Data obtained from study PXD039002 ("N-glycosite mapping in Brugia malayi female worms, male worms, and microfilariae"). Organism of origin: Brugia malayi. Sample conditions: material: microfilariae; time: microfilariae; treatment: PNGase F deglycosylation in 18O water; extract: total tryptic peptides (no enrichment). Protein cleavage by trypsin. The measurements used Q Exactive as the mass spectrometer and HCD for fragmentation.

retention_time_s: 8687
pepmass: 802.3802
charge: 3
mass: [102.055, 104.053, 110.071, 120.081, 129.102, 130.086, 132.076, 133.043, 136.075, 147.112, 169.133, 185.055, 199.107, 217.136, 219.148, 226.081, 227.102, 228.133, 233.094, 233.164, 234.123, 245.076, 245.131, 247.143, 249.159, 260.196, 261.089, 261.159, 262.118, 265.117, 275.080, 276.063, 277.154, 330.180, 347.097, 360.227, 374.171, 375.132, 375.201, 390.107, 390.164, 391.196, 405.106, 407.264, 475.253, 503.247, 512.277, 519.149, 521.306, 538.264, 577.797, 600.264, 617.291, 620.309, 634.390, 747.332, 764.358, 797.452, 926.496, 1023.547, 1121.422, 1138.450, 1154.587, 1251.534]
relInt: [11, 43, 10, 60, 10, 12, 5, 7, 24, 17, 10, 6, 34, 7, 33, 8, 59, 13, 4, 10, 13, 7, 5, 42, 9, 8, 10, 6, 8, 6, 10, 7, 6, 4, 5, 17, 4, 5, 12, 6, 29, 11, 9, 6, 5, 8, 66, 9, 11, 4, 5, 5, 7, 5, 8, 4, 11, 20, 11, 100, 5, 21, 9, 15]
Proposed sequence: VFIMENC[Carbamidomethyl]DELMPEYLNFIK
Confidence: almost certain
Modifications: carbamidomethylation on C7
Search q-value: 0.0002
Protein: Heat shock protein 90 (bma-hsp-90, A0A0H5S7Y7)
Species: Brugia malayi
Order taken from the database: V1-F2, M4-E5, N6-E9
Peak labels: imm. E at 102.055 | imm. M at 104.053 | imm. F at 120.081 | y1-H2O at 129.102 | y1-NH3 at 130.086 | imm. C(cam) at 133.043 | imm. Y at 136.075 | y1 at 147.112 | PE-CO internal at 199.107 | IM-CO internal at 217.136 | a2 at 219.148 | PE internal at 227.102 | LN internal at 228.133 | ME-CO internal at 233.094 | NF-CO internal at 234.123 | DE internal at 245.076 | IM internal at 245.131 | b2 at 247.143 | YL-CO internal at 249.159 | y2 at 260.196 | ME internal at 261.089 | y4²⁺ at 261.159 | NF internal at 262.118 | NC[Carbamidomethyl] internal at 275.080 | C[Carbamidomethyl]D internal at 276.063 | YL internal at 277.154 | b3 at 360.227 | IME internal at 374.171 | MEN internal at 375.132 | LNF internal at 375.201 | NC[Carbamidomethyl]D internal at 390.107 | PEY internal at 390.164 | YLN internal at 391.196 | C[Carbamidomethyl]DE internal at 405.106 | y3 at 407.264 | PEYL internal at 503.247 | y8²⁺ at 512.277 | ENC[Carbamidomethyl]D internal at 519.149 | y4 at 521.306 | YLNF internal at 538.264 | y9²⁺ at 577.797 | PEYLN internal at 617.291 | b5 at 620.309 | y5 at 634.390 | PEYLNF internal at 764.358 | y6 at 797.452 | y7 at 926.496 | y8 at 1023.547 | b9-NH3 at 1121.422 | b9 at 1138.450 | y9 at 1154.587 | b10 at 1251.534